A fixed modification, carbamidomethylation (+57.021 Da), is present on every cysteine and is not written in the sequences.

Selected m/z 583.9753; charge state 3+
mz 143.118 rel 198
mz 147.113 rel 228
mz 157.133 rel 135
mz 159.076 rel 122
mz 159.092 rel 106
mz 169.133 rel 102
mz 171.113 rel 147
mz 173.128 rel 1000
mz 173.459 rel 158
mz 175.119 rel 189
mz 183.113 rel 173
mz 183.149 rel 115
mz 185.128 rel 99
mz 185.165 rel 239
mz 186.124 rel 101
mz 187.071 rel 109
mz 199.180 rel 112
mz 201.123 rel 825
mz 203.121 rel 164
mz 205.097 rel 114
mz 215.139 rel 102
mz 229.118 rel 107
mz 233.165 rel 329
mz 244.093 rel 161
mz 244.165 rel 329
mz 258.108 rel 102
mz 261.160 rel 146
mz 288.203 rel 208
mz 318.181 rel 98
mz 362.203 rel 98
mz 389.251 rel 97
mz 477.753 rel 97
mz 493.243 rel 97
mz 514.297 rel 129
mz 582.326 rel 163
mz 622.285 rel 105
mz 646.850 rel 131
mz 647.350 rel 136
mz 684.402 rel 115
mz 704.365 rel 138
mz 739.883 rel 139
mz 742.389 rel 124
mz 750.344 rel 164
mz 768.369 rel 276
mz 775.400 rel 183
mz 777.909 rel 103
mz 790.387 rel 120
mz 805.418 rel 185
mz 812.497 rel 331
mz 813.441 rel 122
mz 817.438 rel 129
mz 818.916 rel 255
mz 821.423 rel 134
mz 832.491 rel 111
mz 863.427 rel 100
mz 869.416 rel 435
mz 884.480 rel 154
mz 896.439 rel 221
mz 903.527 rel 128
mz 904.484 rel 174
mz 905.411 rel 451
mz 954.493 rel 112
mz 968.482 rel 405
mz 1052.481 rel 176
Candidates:
#1 ISAGEAGPLHLEADLTR	99%
Modifications: none | Molecular formula: C75H124N22O26 | Calculated monoisotopic mass: 1748.9057 Da | Cleavage: one end was not made by the enzyme
Annotation: 175.119 y1, 389.251 y3, 817.438 y7, 954.493 y8, 477.753 y8^2, 646.850 y12^2, 739.883 y14^2, 775.400 y15^2, 818.916 y16^2, 201.123 b2, 186.124 y3-H2O^2, 183.113 b2-H2O, 173.128 a2, 244.165 a3, 258.108 int(AGE), 647.350 y12^2 13C

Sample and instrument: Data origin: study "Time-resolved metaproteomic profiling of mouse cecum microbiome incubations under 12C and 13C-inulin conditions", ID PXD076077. The peptides come from proteins digested with trypsin. MS/MS on Orbitrap Fusion, fragmentation by HCD.